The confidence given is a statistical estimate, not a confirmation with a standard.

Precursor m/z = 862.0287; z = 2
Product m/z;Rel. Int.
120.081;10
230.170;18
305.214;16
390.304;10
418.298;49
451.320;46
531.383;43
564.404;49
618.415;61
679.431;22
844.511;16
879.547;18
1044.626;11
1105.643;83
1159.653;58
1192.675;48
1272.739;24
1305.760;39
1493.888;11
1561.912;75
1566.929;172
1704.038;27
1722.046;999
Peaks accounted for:
451.32 y1 +K[+304.2071]
564.40 y2 +I
679.43 y3 +D
879.55 y5 +SL
1105.64 y7 +PE
1192.68 y8 +S
1305.76 y9 +L
418.30 b1 +[+304.2071]-L
531.38 b2 +L
618.42 b3 +S
844.51 b5 +PE
1044.63 b7 +SL
1159.65 b8 +D
1272.74 b9 +I
390.30 a1
305.21 whole tag
Peptide matches:
  [+304.2071]-LLSPESLDIK[+304.2071]	99%
PTMs: a TMTpro tag on the N-terminus and a TMTpro tag on K10
Molecular formula: C66[13C]14H137N13[15N]4O23
Intensity explained: 31%
Backbone bonds with an ion: 7 of 9
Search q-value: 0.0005
Protein: Atlastin-1 (Atl1, Q6PST4)
Position in protein: 304-313
Protein's organism: Rattus norvegicus
Neutral mass: 1722.043 Da

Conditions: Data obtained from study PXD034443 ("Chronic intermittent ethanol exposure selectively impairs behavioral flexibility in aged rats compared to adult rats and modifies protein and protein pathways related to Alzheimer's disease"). Source species: Rattus norvegicus. Conditions of this sample: material: hippocampus; time: young adult (8 weeks old at start); tmt mix: ethanol gavage and water gavage rats; fraction: 9. The digesting enzyme was trypsin. Acquired on Q Exactive HF.